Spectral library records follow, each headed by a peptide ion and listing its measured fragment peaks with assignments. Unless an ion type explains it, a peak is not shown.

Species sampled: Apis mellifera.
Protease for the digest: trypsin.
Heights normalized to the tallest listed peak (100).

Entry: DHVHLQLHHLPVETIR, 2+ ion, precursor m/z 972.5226
peak_mz 175.120 height 68 annotation y1
peak_mz 223.152 height 20 annotation internal HL-28
peak_mz 225.104 height 17 annotation a2
peak_mz 251.150 height 16 annotation internal HL
peak_mz 253.091 height 22 annotation b2
peak_mz 352.164 height 35 annotation b3
peak_mz 389.255 height 20 annotation y3
peak_mz 461.230 height 14 annotation a4
peak_mz 489.230 height 63 annotation b4
peak_mz 602.315 height 24 annotation b5
peak_mz 714.409 height 100 annotation y6
peak_mz 730.360 height 73 annotation b6
peak_mz 796.960 height 43 annotation y13^2
peak_mz 827.495 height 16 annotation y7
peak_mz 843.440 height 45 annotation b7
peak_mz 915.026 height 80 annotation y15^2
peak_mz 915.514 height 76 annotation y15^2 M+1
peak_mz 963.514 height 47 annotation precursor-18^2
peak_mz 964.013 height 69 annotation precursor-17^2
peak_mz 964.551 height 90 annotation y8
peak_mz 1084.574 height 18 annotation y9-17
peak_mz 1101.624 height 37 annotation y9
peak_mz 1230.689 height 33 annotation b10
peak_mz 1342.723 height 24 annotation y11
Confidence in the match: 90%

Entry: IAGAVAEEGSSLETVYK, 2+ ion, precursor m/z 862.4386
peak_mz 86.094 height 32 annotation imm. L/I
peak_mz 147.109 height 32 annotation y1
peak_mz 185.125 height 35 annotation b2
peak_mz 242.151 height 100 annotation b3
peak_mz 285.192 height 15 annotation a4
peak_mz 299.170 height 75 annotation internal AGAV
peak_mz 313.180 height 12 annotation b4
peak_mz 371.194 height 20 annotation internal AVAE
peak_mz 409.249 height 22 annotation y3
peak_mz 412.263 height 22 annotation b5
peak_mz 612.306 height 7 annotation y11-18^2
peak_mz 723.364 height 9 annotation b8-18
peak_mz 926.452 height 8 annotation y8
peak_mz 983.512 height 21 annotation y9
peak_mz 1085.542 height 16 annotation b12
peak_mz 1112.500 height 17 annotation y10
peak_mz 1223.565 height 6 annotation y11-18
peak_mz 1241.583 height 11 annotation y11
peak_mz 1312.624 height 30 annotation y12
peak_mz 1393.665 height 13 annotation y13-18
peak_mz 1482.713 height 19 annotation y14
Confidence in the match: 99%

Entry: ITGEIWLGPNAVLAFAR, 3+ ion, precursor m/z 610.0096
peak_mz 70.067 height 66 annotation imm. P
peak_mz 72.084 height 39 annotation imm. V
peak_mz 74.059 height 19 annotation imm. T
peak_mz 86.096 height 59 annotation imm. L/I
peak_mz 102.053 height 22 annotation imm. E
peak_mz 120.080 height 15 annotation imm. F
peak_mz 175.119 height 57 annotation y1
peak_mz 187.142 height 100 annotation a2
peak_mz 269.120 height 25 annotation internal GPN
peak_mz 270.108 height 17 annotation internal TGE-18
peak_mz 272.178 height 21 annotation internal IW-28
peak_mz 283.144 height 28 annotation internal PNA
peak_mz 288.116 height 37 annotation internal TGE
peak_mz 300.174 height 27 annotation internal IW
peak_mz 355.232 height 42 annotation internal AVLA
peak_mz 393.221 height 30 annotation y3
peak_mz 401.195 height 13 annotation b4
peak_mz 464.267 height 70 annotation y4
peak_mz 499.760 height 15 annotation y10-17^2
peak_mz 514.276 height 26 annotation b5
peak_mz 542.306 height 10 annotation internal EIWL
peak_mz 577.349 height 98 annotation y5
peak_mz 676.405 height 51 annotation y6
peak_mz 700.388 height 40 annotation b6
peak_mz 747.457 height 55 annotation y7
peak_mz 813.439 height 16 annotation b7
peak_mz 861.505 height 18 annotation y8
Confidence in the match: 99%

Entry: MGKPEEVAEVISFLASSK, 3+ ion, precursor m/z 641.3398
peak_mz 72.082 height 100 annotation imm. V
peak_mz 84.044 height 25 annotation imm. E-18
peak_mz 86.099 height 14 annotation imm. L/I
peak_mz 120.079 height 28 annotation imm. F
peak_mz 129.102 height 80 annotation y1-18
peak_mz 147.115 height 53 annotation y1
peak_mz 189.075 height 48 annotation b2
peak_mz 321.167 height 69 annotation y3
peak_mz 356.149 height 55 annotation internal PEE
peak_mz 392.204 height 25 annotation y4
peak_mz 505.296 height 20 annotation y5
peak_mz 635.836 height 11 annotation b12^2
peak_mz 672.306 height 19 annotation b6
peak_mz 739.408 height 62 annotation y7
peak_mz 771.356 height 7 annotation b7
peak_mz 824.396 height 20 annotation b8-18
peak_mz 842.379 height 7 annotation b8
peak_mz 852.495 height 19 annotation y8
peak_mz 971.450 height 6 annotation b9
peak_mz 1080.577 height 10 annotation y10
Confidence in the match: 99%